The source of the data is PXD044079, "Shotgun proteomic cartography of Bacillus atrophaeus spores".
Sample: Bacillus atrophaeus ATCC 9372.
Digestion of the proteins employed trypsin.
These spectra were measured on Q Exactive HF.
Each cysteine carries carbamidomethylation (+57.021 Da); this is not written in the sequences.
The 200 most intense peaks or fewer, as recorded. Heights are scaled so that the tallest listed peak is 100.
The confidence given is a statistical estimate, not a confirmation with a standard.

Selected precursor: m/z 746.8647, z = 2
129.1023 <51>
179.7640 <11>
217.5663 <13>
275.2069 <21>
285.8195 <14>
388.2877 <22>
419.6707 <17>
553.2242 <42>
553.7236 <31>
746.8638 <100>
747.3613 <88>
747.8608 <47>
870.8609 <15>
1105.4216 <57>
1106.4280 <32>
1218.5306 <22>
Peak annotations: 275.21 [y2], 388.29 [y3], 1105.42 [b9], 553.22 [b9++], 1218.53 [b10], 129.10 [y1-H2O], 746.86 [parent++], 553.72 [b9++ iso1], 747.36 [parent++ iso1], 747.86 [parent++ iso2], 1106.43 [b9 iso1]
Best candidate: YMSRHDEADIKK
Confidence in the match: 0.60
Alternatives: n/a